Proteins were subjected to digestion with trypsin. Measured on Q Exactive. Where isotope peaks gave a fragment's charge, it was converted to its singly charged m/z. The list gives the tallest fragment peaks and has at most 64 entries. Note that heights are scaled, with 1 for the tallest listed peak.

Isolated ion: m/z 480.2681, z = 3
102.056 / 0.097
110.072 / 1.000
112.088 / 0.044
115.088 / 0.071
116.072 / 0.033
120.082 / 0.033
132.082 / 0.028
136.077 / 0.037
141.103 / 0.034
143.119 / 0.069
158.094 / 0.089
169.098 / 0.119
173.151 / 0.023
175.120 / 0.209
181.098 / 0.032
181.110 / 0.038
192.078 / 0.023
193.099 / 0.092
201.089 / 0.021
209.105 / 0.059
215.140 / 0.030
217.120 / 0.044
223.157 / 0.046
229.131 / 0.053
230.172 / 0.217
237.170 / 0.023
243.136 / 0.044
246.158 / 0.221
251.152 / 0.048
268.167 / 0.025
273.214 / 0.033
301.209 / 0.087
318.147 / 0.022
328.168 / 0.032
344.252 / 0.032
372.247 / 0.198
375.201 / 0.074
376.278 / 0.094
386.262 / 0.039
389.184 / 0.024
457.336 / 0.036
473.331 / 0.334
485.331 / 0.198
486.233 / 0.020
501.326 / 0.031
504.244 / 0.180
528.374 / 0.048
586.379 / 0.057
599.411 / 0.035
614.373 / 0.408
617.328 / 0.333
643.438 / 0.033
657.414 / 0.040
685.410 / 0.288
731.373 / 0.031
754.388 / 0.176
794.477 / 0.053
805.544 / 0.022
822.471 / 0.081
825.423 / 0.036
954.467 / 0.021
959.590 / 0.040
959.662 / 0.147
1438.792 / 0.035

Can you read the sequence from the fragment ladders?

The precursor's neutral mass is 1437.782 Da, given m/z 480.2681 and charge 3+.

Start at 19.018 (water plus a proton) and follow the y series from the C-terminus:
y1 175.120: +156.102 = R
y2 246.158: +71.038 = A
y3 375.201: +129.043 = E
y4 504.244: +129.043 = E
y5 617.328: +113.084 = L/I
y6 754.388: +137.060 = H
y7 825.423: +71.035 = A
y8 954.467: +129.044 = E
What is left from the last y ion to MH+: 484.32 = perhaps R + V, after taking off the terminal +229.16 (order unknown)

b ladder (N-terminus first), start = proton (1.007):
b1 301.209: +300.202 = A with the terminal +229.16
b2 372.247: +71.038 = A
b3 485.331: +113.084 = L/I
b4 614.373: +129.042 = E
b5 685.410: +71.037 = A
b6 822.471: +137.061 = H

The peptide matched here is (+229.16)-AALEAHLEEAR; its mass is calculated as 1437.778 Da. Note that the steps do not separate L from I.

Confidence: secure, 99%
Fragment assignments:
m/z 102.06: E immonium
m/z 110.07: H immonium
m/z 112.09: R-NH3 immonium
m/z 158.09: y1-NH3+
m/z 175.12: y1+
m/z 181.11: internal-AH-CO
m/z 201.09: internal-EA
m/z 209.11: internal-AH
m/z 215.14: internal-LE-CO
m/z 223.16: internal-HL-CO
m/z 229.13: y2-NH3+
m/z 230.17: tag ion
m/z 243.14: internal-LE
m/z 246.16: y2+
m/z 251.15: internal-HL
m/z 273.21: a1+
m/z 301.21: b1+
m/z 344.25: a2+
m/z 372.25: b2+
m/z 375.20: y3+
m/z 457.34: a3+
m/z 485.33: b3+
m/z 486.23: y4-H2O+
m/z 504.24: y4+
m/z 586.38: a4+
m/z 614.37: b4+
m/z 617.33: y5+
m/z 657.41: a5+
m/z 685.41: b5+
m/z 754.39: y6+
m/z 794.48: a6+
m/z 822.47: b6+
m/z 825.42: y7+
m/z 954.47: y8+
m/z 1438.79: precursor+